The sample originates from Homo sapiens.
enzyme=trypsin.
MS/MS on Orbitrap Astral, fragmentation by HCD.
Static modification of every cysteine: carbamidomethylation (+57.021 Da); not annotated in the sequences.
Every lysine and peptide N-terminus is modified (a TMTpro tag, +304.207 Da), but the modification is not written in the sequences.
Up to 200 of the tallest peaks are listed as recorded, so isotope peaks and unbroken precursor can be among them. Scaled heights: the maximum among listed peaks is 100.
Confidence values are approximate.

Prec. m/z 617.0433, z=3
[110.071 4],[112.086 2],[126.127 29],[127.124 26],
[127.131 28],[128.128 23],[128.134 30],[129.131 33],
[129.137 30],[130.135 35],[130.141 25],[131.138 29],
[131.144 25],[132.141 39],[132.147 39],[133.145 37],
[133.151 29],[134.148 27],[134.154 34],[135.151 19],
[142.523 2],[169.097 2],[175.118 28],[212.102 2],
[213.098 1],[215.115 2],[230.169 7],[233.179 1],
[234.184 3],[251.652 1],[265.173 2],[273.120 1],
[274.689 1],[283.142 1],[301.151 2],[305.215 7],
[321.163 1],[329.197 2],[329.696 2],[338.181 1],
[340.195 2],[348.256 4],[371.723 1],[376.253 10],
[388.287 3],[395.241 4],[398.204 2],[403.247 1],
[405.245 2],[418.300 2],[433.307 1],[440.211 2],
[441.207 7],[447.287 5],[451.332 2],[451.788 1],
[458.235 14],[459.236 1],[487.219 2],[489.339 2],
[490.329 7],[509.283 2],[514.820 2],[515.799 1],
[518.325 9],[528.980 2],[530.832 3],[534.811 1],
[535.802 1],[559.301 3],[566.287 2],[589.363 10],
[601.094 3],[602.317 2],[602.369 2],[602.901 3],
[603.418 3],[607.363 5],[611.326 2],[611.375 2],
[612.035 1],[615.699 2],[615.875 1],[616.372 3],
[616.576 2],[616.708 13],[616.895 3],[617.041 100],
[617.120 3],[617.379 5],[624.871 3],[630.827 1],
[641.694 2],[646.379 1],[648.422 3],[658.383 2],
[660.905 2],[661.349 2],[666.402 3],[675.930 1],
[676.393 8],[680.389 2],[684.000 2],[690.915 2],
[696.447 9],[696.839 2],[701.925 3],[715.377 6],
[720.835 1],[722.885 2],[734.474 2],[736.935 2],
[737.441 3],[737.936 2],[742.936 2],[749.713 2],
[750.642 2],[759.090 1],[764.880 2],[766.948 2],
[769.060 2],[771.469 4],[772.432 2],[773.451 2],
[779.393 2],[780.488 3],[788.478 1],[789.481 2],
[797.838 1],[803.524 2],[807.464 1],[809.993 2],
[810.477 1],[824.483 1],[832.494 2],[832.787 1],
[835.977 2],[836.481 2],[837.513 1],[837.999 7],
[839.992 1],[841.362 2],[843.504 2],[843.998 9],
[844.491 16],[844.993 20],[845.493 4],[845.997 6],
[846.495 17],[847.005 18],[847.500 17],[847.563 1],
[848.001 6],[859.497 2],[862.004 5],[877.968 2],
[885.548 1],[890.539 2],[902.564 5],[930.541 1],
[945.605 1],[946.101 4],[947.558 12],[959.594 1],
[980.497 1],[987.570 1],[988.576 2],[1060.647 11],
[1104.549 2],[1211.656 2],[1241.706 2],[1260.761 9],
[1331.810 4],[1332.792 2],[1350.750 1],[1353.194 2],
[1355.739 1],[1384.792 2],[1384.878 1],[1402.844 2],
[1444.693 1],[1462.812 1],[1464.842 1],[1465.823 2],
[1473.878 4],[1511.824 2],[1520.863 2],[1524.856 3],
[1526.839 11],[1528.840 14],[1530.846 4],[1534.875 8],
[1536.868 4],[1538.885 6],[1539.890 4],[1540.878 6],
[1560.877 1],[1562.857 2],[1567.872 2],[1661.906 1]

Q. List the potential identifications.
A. AAAASILGKPADR (very high, 99%)

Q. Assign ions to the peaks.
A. 175.118 y1+, 458.235 y4+, 890.539 y5+, 947.558 y6+, 1060.647 y7+, 530.832 y7++, 1260.761 y9+, 1331.810 y10+, 666.402 y10++, 1402.844 y11+, 701.925 y11++, 1473.878 y12+, 737.441 y12++, 376.253 b1+, 447.287 b2+, 518.325 b3+, 589.363 b4+, 676.393 b5+, 789.481 b6+, 902.564 b7+, 959.594 b8+, 696.447 b9++, 780.488 b11++, 837.999 b12++, 273.120 y2-NH3+, 441.207 y4-NH3+, 930.541 y6-NH3+, 658.383 b5-H2O+, 771.469 b6-H2O+, 348.256 a1+, 490.329 a3+, 611.375 p-NH3+++, 617.041 p+++, 169.097 int. PA, 301.151 int. AAAS, 603.418 int. LGK, 112.086 immonium R-NH3, 305.215 tag ion, 126.127 tag reporter, 127.124 tag reporter, 127.131 tag reporter, 128.128 tag reporter, 128.134 tag reporter, 129.131 tag reporter, 129.137 tag reporter, 130.135 tag reporter, 130.141 tag reporter, 131.138 tag reporter, 131.144 tag reporter, 132.141 tag reporter, 132.147 tag reporter, 133.145 tag reporter, 133.151 tag reporter, 134.148 tag reporter, 134.154 tag reporter, 135.151 tag reporter, 459.236 y4+ isotope, 617.379 p+++ isotope, 737.936 y12++ isotope

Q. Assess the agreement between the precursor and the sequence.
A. The calculated m/z comes out at 617.0432, for an error of +0.1 ppm.

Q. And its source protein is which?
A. D-dopachrome decarboxylase (DDT, P30046), residues 25 to 37; it is shared, with other genes numbering 1.